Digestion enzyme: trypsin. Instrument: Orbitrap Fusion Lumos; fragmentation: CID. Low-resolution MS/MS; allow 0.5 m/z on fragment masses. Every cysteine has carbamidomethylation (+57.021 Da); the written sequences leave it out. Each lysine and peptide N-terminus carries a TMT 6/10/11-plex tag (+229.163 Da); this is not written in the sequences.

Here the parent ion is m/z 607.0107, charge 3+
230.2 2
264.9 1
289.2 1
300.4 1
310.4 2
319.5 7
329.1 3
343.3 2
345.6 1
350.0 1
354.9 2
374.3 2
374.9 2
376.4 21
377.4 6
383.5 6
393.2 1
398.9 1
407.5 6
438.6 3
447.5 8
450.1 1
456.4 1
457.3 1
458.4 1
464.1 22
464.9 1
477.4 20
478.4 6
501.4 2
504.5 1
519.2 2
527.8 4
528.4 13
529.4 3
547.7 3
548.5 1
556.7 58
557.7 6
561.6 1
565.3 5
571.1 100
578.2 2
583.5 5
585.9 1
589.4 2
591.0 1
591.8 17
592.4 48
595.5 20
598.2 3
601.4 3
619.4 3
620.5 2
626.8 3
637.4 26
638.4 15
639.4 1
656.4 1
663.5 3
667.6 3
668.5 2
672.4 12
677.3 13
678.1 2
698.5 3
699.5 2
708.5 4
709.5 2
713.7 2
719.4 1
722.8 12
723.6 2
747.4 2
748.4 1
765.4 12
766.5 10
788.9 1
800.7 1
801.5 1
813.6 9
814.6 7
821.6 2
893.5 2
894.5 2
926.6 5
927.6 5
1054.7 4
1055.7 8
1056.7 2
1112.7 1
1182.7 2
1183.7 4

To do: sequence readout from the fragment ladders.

The precursor has m/z 607.0107 and charge 3+, which gives a neutral mass of 1818.010 Da.

We read the y series from the C-terminus, starting from water plus a proton (19.018):
y1 376.4: +357.4 = K(+229.16)
y2 477.4: +101.0 = T
y3 637.4: +160.0 = C(+57.02)
y4 708.5: +71.1 = A
y5 765.4: +56.9 = G
y6 893.5: +128.1 = Q
MH+ exceeds the last y ion by 925.5, corresponding to an unresolved gap

b ions in order from the N-terminus, measured from a proton (1.007):
b? 698.5: +697.5 = an unresolved gap
b? 813.6: +115.1 = D
b? 926.6: +113.0 = L/I
b? 1054.7: +128.1 = Q
b? 1182.7: +128.0 = a gap that could be Q, or A + G
From the last b ion to the whole peptide (MH+ - H2O): 618.3 = an unresolved gap

These steps get as far as [gap 697.5]DLQGACTK, leaving the gaps open. Read L as L or I.

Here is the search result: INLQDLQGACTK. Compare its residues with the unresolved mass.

The gap of 697.5 is [+229.1629]-INLQ, calculated 697.433.
Peptide mass: 1818.008 Da (calculated).

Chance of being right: 0.99
Fragment assignments:
y4^2+ 354.9
y1 376.4
y1 13C 377.4
y6^2+ 447.5
b6^2+ 464.1
y2 477.4
y2 13C 478.4
b7^2+ 527.8
b8^2+ 556.7
b9^2+ 591.8
y3-H2O 619.4
y3 637.4
b4 698.5
y4 708.5
y4 13C 709.5
b11^2+ 722.8
y5 765.4
b5 813.6
y6 893.5
b6 926.6
b7 1054.7
b9 1182.7